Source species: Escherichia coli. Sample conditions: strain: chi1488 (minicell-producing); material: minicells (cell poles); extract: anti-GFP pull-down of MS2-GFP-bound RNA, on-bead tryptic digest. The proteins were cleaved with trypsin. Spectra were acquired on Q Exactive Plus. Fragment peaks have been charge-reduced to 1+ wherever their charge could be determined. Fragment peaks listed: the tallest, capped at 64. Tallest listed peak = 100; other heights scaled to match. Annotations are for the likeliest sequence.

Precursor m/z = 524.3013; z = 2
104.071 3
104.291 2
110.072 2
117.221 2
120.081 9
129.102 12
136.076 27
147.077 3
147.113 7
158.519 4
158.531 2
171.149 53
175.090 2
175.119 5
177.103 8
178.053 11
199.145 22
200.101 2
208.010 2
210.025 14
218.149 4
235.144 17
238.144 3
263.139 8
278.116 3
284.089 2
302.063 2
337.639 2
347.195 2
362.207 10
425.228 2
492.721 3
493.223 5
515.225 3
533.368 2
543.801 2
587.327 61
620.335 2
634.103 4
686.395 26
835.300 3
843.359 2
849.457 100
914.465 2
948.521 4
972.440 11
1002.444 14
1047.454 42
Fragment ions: 136.076 Y immonium | 171.149 a2 | 175.119 y1 | 199.145 b2 | 235.144 internal-VY-28 | 263.139 internal-VY | 362.207 b3 | 425.228 y7^2 | 587.327 y5 | 686.395 y6 | 849.457 y7 | 948.521 y8
Shortlist:
* VVYVGNQLR [high, 99%]
Modifications: none
Share of listed intensity explained: 63%
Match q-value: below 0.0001
Protein match: Uncharacterized lipoprotein YgeR (ygeR, Q46798)
Location: 166-174
Order not fixed by the main ion series: G5-L8